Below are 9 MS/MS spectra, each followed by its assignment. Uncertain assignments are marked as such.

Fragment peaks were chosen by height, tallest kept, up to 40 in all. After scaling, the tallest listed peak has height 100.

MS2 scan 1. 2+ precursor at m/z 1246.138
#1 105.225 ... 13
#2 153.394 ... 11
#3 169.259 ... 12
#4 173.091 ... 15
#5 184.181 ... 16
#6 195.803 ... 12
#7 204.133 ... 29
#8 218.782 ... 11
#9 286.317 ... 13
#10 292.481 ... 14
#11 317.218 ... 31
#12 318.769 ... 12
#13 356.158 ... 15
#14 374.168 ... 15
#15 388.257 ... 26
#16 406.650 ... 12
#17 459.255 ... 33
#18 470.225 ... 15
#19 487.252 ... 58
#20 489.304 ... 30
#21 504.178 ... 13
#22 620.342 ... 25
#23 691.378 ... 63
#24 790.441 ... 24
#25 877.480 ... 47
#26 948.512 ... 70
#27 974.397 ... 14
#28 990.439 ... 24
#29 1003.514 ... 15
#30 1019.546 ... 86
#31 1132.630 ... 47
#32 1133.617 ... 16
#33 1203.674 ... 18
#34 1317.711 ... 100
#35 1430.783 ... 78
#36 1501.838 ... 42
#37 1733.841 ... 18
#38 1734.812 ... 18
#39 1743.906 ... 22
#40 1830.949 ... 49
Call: ATSNIC[+71.0371]SNQALNALAASVAMTALGK
Assignment confidence: good
Fragment ions: 173.091 b2 | 204.133 y2 | 317.218 y3 | 356.158 b4-H2O | 374.168 b4 | 388.257 y4 | 459.255 a5 | 470.225 b5-NH3 | 487.252 b5 | 489.304 y5 | 620.342 y6 | 691.378 y7 | 790.441 y8 | 877.480 y9 | 948.512 y10 | 990.439 b9 | 1019.546 y11 | 1132.630 y12 | 1203.674 y13 | 1317.711 y14 | 1430.783 y15 | 1501.838 y16 | 1830.949 y19

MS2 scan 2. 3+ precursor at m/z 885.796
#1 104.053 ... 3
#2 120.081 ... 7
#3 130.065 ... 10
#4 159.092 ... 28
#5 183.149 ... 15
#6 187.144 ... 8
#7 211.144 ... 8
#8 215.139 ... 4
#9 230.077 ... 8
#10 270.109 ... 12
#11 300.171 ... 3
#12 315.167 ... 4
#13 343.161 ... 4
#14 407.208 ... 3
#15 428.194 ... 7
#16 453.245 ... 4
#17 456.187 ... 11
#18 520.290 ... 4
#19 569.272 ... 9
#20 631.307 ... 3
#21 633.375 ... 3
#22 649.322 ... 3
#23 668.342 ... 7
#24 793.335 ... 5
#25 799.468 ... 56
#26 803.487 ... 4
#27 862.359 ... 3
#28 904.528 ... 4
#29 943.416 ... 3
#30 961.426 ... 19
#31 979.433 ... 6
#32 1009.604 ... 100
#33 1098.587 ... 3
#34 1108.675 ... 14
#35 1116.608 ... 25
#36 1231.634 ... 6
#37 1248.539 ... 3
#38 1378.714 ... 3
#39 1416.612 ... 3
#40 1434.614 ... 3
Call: DGGLSEYASVPGDWLVPLPQNLSLK
Assignment confidence: good
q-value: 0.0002
Fragment ions: 159.092 Imm-W | 183.149 PL-CO internal | 211.144 PL internal | 230.077 b3 | 270.109 PGD internal | 300.171 WL internal | 315.167 a4 | 343.161 b4 | 453.245 LPQN internal | 456.187 PGDW internal | 569.272 PGDWL internal | 668.342 PGDWLV internal | 793.335 b8 | 799.468 y7 | 862.359 b9-H2O | 961.426 b10-H2O | 979.433 b10 | 1009.604 y9 | 1108.675 y10 | 1248.539 b13 | 1416.612 b14-H2O | 1434.614 b14

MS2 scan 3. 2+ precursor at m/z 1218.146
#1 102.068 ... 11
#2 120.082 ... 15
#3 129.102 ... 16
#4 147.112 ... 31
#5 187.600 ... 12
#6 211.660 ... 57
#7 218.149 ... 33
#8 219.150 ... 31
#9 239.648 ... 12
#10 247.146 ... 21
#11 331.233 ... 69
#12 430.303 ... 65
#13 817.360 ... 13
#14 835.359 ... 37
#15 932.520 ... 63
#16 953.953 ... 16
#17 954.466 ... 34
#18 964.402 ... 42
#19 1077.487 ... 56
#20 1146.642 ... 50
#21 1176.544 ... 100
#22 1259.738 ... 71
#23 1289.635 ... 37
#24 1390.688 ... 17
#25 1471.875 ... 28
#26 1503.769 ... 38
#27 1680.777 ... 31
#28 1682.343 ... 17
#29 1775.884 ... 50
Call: GEGPEDLHELVLTLGSQMVVLAK
Assignment confidence: firm
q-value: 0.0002
Fragment ions: 129.102 y1-H2O | 147.112 y1 | 218.149 y2 | 331.233 y3 | 430.303 y4 | 817.360 b8-H2O | 835.359 b8 | 932.520 y9 | 953.953 b18++ | 964.402 b9 | 1077.487 b10 | 1146.642 y11 | 1176.544 b11 | 1259.738 y12 | 1289.635 b12 | 1390.688 b13 | 1471.875 y14 | 1503.769 b14 | 1775.884 b17

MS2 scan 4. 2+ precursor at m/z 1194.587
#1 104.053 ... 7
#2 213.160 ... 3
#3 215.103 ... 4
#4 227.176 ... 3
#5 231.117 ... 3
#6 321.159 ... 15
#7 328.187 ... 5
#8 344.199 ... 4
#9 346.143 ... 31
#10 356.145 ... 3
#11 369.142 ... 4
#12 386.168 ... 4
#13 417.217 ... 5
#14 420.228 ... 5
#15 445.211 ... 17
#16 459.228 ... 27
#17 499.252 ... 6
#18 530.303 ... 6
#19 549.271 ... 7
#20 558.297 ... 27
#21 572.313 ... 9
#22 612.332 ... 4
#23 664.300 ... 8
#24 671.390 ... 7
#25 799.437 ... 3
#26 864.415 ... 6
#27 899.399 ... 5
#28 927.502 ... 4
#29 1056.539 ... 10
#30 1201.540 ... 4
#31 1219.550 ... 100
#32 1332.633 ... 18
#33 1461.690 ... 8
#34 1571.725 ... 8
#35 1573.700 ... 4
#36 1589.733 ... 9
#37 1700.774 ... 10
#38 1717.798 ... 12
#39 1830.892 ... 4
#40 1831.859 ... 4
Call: VDMVLIQQEIPEETVDEVC[+71.0371]K
Assignment confidence: good
Fragment ions: 104.053 Imm-M | 213.160 VL internal | 215.103 b2 | 227.176 LI internal | 231.117 MV internal | 321.159 y2 | 344.199 MVL internal | 346.143 b3 | 356.145 PEE internal | 386.168 QQE internal | 417.217 a4 | 420.228 y3 | 445.211 b4 | 459.228 DMVL internal | 499.252 IQQE internal | 530.303 a5 | 549.271 y4 | 558.297 b5 | 664.300 y5 | 671.390 b6 | 799.437 b7 | 864.415 y7 | 927.502 b8 | 1056.539 b9 | 1201.540 y10-H2O | 1219.550 y10 | 1332.633 y11 | 1461.690 y12 | 1571.725 y13-H2O | 1589.733 y13 | 1700.774 y14-NH3 | 1717.798 y14 | 1830.892 y15

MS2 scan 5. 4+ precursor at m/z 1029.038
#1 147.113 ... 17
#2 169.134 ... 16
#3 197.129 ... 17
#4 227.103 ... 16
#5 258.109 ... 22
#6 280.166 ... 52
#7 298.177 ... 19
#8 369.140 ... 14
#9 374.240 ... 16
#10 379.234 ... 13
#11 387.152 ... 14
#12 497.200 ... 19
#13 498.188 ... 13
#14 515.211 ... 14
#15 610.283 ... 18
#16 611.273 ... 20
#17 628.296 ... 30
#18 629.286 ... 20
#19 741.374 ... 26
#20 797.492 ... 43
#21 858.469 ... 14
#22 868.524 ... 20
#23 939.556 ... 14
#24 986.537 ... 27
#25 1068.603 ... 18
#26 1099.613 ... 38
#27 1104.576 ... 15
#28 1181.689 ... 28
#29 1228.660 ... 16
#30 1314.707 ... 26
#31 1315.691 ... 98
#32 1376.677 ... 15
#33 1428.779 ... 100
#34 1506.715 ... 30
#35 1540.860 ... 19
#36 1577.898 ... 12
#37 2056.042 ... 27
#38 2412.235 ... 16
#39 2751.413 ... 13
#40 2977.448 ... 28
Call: AIVNPGEEVIIPEPC[+71.0371]FVAYDALVSLAGGIPVHVHTTADK
Assignment confidence: tentative
Other contenders: LTDAIPFGRFEEKDLLQFAAAAETGSEHPLGEAIIAGVK picked at isotope +1 - speculative
Another sequence also explains some of the peaks.
Fragment ions (first sequence): 147.113 y1 | 1104.576 y10 | 2412.235 b22

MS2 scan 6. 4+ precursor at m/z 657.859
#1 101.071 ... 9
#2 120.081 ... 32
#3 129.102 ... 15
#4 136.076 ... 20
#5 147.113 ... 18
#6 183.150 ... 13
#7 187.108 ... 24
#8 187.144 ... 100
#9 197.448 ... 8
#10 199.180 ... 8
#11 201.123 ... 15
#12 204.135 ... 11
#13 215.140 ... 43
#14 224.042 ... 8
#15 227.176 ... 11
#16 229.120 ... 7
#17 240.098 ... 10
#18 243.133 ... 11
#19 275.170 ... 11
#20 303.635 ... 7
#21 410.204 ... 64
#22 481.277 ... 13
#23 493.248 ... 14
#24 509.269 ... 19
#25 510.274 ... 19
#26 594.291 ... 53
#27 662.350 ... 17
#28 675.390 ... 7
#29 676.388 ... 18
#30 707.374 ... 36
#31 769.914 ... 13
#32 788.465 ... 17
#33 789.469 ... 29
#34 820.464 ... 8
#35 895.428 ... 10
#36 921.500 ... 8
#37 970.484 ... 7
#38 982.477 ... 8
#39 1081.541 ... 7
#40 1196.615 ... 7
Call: TIIENAAKEPEIIDVATLLTSMGAK
Assignment confidence: good
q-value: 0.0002
Fragment ions: 129.102 y1-H2O | 147.113 y1 | 187.144 a2 | 199.180 II-CO internal | 201.123 y2-NH3 | 215.140 b2 | 227.176 II internal | 229.120 ID internal | 243.133 IE internal | 275.170 y3 | 493.248 y5 | 594.291 y6 | 707.374 y7 | 820.464 y8 | 921.500 y9 | 1196.615 b11

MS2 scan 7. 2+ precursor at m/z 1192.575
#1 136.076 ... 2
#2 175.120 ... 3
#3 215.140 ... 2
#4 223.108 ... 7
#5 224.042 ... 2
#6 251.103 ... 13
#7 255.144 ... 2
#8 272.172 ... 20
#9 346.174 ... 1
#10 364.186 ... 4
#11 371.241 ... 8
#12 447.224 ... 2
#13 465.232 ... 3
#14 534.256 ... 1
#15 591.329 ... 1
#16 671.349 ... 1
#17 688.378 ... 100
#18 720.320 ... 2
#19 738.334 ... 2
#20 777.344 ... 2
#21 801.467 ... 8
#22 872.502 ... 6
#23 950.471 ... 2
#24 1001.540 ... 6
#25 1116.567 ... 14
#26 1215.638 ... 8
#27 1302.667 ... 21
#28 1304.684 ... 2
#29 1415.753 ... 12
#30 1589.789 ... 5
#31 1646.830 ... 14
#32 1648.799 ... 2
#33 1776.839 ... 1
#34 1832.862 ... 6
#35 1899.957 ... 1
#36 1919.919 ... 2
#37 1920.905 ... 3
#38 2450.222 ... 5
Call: SYLTSGEGC[+71.0371]LSVDEAIPGYVPR
Assignment confidence: good
Fragment ions: 136.076 Imm-Y | 175.120 y1 | 215.140 LT internal | 223.108 a2 | 251.103 b2 | 255.144 y2-NH3 | 272.172 y2 | 346.174 b3-H2O | 364.186 b3 | 371.241 y3 | 447.224 b4-H2O | 465.232 b4 | 534.256 b5-H2O | 591.329 y5 | 671.349 y6-NH3 | 688.378 y6 | 720.320 b7-H2O | 738.334 b7 | 777.344 b8-H2O | 801.467 y7 | 872.502 y8 | 1001.540 y9 | 1116.567 y10 | 1215.638 y11 | 1302.667 y12 | 1415.753 y13 | 1589.789 y14 | 1646.830 y15 | 1832.862 y17 | 1919.919 y18

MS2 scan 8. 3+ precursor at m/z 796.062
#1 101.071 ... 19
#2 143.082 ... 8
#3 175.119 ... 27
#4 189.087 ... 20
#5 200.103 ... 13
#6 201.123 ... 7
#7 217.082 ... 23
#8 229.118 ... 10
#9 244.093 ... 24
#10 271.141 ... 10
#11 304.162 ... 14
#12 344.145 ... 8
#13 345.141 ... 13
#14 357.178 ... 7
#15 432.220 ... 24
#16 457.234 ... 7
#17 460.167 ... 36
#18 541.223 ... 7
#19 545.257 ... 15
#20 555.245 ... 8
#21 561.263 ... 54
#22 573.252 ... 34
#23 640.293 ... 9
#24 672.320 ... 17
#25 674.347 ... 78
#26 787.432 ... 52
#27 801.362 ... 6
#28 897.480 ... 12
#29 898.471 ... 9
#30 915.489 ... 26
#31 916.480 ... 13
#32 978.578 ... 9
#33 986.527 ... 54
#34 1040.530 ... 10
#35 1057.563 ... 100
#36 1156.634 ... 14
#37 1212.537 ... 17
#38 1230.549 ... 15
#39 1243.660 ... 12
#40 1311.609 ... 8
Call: SEQDIVEDLNSVAAQLIEQER
Assignment confidence: firm
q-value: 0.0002
Fragment ions: 101.071 Imm-Q | 143.082 AA internal | 175.119 y1 | 189.087 a2 | 200.103 AQ internal | 201.123 DI-CO internal | 217.082 b2 | 229.118 DI internal | 244.093 QD internal | 271.141 AAQ internal | 304.162 y2 | 344.145 VED internal | 345.141 b3 | 357.178 QDI internal | 432.220 y3 | 460.167 b4 | 545.257 a5 | 555.245 b5-H2O | 561.263 y4 | 573.252 b5 | 672.320 b6 | 674.347 y5 | 787.432 y6 | 801.362 b7 | 897.480 y7-H2O | 898.471 y7-NH3 | 915.489 y7 | 986.527 y8 | 1040.530 y9-NH3 | 1057.563 y9 | 1156.634 y10 | 1212.537 b11-H2O | 1230.549 b11 | 1243.660 y11 | 1311.609 b12-H2O

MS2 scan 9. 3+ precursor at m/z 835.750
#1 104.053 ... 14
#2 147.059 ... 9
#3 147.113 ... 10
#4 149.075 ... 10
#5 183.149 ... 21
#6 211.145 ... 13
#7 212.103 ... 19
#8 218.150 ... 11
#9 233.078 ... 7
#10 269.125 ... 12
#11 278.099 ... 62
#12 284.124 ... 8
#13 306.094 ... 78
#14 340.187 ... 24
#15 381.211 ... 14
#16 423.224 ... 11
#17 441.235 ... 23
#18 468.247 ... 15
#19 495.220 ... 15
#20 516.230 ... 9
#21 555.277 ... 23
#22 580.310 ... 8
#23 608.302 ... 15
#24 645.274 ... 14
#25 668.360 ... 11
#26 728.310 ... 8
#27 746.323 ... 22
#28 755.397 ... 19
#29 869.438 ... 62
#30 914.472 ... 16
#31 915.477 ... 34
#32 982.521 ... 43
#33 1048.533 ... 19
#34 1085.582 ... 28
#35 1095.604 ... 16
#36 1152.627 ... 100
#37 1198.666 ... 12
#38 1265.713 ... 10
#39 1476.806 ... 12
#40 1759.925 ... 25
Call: MC[+71.0371]PIETPEGPNIGLINSLSSYAK
Assignment confidence: good
Fragment ions: 104.053 Imm-M | 147.113 y1 | 183.149 PI-CO internal | 211.145 PI internal | 212.103 PN internal | 218.150 y2 | 269.125 GPN internal | 278.099 a2 | 284.124 PEG internal | 306.094 b2 | 340.187 PIE internal | 381.211 y3 | 441.235 PIET internal | 468.247 y4 | 495.220 PEGPN internal | 516.230 b4 | 555.277 y5 | 608.302 PEGPNI internal | 645.274 b5 | 668.360 y6 | 728.310 b6-H2O | 746.323 b6 | 755.397 y7 | 869.438 y8 | 982.521 y9 | 1095.604 y10 | 1152.627 y11 | 1265.713 y12 | 1476.806 y14 | 1759.925 y17

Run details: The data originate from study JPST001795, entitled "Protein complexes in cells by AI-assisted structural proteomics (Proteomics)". Sample source (organism): Bacillus subtilis subsp. subtilis str. 168. In-cell crosslinking mass spectrometry (DSSO crosslinker) and co-fractionation mass spectrometry were combined to identify protein–protein interactions in Bacillus subtilis 168. The interactions were then modelled with AlphaFold-Multimer. A whole-cell label-free proteome of untreated cells was used to estimate protein abundance. Proteolysis: trypsin. The spectra were recorded on Q Exactive.